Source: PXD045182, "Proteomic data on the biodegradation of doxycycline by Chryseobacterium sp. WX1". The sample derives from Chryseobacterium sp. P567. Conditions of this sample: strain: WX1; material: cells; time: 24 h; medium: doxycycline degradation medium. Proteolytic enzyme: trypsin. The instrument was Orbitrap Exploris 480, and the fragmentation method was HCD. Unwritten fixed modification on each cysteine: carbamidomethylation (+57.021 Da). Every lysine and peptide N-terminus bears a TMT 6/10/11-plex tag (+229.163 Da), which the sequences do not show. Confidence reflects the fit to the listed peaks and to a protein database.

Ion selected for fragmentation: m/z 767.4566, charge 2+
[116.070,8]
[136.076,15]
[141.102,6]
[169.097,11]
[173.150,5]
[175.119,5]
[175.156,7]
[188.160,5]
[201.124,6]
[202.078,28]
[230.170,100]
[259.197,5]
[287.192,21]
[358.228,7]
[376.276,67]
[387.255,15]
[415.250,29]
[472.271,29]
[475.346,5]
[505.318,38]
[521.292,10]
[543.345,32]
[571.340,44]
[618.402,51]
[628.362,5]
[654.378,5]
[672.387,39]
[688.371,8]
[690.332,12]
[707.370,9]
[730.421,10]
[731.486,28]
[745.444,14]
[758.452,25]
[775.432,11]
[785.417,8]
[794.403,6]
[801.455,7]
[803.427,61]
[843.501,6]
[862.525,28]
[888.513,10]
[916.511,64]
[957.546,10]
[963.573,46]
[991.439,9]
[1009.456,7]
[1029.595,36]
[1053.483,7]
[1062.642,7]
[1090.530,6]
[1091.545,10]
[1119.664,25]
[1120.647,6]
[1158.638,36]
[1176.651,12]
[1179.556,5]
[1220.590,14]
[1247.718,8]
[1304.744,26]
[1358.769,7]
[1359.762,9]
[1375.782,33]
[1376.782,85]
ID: GQGVTMILEK [50%]; GQGVTMIIEK [50%]
I/L variants: identical fragment masses.
Precursor neutral mass: 1532.899 Da
Annotated peaks under the best match: 376.276: y1; 505.318: y2; 618.402: y3; 731.486: y4; 862.525: y5; 963.573: y6; 1062.642: y7; 1119.664: y8; 1247.718: y9; 287.192: b1; 415.250: b2; 472.271: b3; 571.340: b4; 672.387: b5; 803.427: b6; 916.511: b7; 1029.595: b8; 1158.638: b9; 654.378: b5-H2O; 785.417: b6-H2O; 259.197: a1; 387.255: a2; 543.345: a4; 775.432: a6; 888.513: a7; 758.452: precursor-H2O++; 201.124: int. VT; 230.170: intact tag